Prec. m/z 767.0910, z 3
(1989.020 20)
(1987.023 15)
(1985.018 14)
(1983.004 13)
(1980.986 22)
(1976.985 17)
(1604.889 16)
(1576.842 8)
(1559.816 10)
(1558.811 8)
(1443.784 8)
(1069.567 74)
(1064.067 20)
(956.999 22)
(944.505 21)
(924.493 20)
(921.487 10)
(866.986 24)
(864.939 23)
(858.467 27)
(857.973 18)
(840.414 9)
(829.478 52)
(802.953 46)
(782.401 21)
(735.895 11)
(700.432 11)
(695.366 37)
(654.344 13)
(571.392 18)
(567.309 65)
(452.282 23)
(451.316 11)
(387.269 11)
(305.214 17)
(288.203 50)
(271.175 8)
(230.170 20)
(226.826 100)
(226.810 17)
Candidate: (tmtpro)-FDQPMK(tmtpro)DEELAVLR
Certainty: 0.99
Lower-ranked matches: none
Modifications: a TMTpro tag on the N-terminus and a TMTpro tag on K6
Share of listed intensity explained: 56%
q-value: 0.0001
Species: Bdellovibrio bacteriovorus
Order taken from the database: P4-K6, L13-R14
Labelled peaks:
| m/z | ion |
|---|---|
| 288.203 | y2 |
| 387.269 | y3 |
| 571.392 | y5 |
| 700.432 | y6 |
| 829.478 | y7 |
| 944.505 | y8 |
| 1604.889 | y11 |
| 802.953 | y11^2 |
| 866.986 | y12^2 |
| 924.493 | y13^2 |
| 452.282 | b1 |
| 567.309 | b2 |
| 695.366 | b3 |
| 735.895 | b7^2 |
| 864.939 | b9^2 |
| 921.487 | b10^2 |
| 956.999 | b11^2 |
| 271.175 | y2-NH3 |
| 857.973 | y12-H2O^2 |
| 858.467 | y12-NH3^2 |
| 305.214 | tag ion |

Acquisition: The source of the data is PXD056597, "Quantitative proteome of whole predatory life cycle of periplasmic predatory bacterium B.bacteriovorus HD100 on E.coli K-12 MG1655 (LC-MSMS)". Sampled organism(s): Bdellovibrio bacteriovorus HD100. The sample: strain: HD100 and K-12 MG1655; material: cell pellet; genotype: wild type; medium: Ca/HEPES buffer. Peptides were produced with trypsin as the protease. The data come from Orbitrap Fusion Lumos.